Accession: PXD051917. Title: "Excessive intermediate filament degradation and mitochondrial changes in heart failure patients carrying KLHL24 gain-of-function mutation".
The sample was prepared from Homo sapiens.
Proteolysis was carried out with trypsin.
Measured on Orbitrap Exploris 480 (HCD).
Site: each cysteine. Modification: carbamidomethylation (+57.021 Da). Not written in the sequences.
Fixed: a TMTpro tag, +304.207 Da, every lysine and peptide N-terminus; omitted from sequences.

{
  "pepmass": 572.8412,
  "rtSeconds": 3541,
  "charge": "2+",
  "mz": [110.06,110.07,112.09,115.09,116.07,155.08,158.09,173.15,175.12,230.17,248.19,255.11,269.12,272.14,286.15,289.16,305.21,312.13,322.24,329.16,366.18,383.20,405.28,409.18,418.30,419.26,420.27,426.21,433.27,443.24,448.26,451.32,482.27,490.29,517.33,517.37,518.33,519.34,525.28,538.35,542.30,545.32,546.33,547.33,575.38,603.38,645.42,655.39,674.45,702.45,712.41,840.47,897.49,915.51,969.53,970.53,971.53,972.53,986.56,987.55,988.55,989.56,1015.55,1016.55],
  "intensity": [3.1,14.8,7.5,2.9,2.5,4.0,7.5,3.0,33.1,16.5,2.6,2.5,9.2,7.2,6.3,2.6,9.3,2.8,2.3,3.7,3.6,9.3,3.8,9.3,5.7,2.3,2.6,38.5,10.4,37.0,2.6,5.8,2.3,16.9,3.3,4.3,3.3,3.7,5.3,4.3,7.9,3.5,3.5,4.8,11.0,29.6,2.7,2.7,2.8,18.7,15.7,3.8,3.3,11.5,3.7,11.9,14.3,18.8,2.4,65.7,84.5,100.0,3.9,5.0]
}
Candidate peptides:
#1 QGIVPGNR (confidence 99%)
Calculated mass: 1143.6685 Da
Precursor mass error: -0.6 ppm
Backbone bonds with an ion: 6 of 7
Order not fixed by the main ion series: P5-G6
Fragment annotation:
  426.21 y4-NH3
  443.24 y4
  175.12 y1
  603.38 b3
  702.45 b4
  490.29 b2
  712.41 y7
  575.38 a3
  433.27 b1
  305.21 intact tag
  269.12 internal-PGN
  542.30 y5
  112.09 imm(R-NH3)
  158.09 y1-NH3
  272.14 y2-NH3
  525.28 y5-NH3
  405.28 a1
  329.16 y3-NH3
  674.45 a4
  655.39 y6
  289.16 y2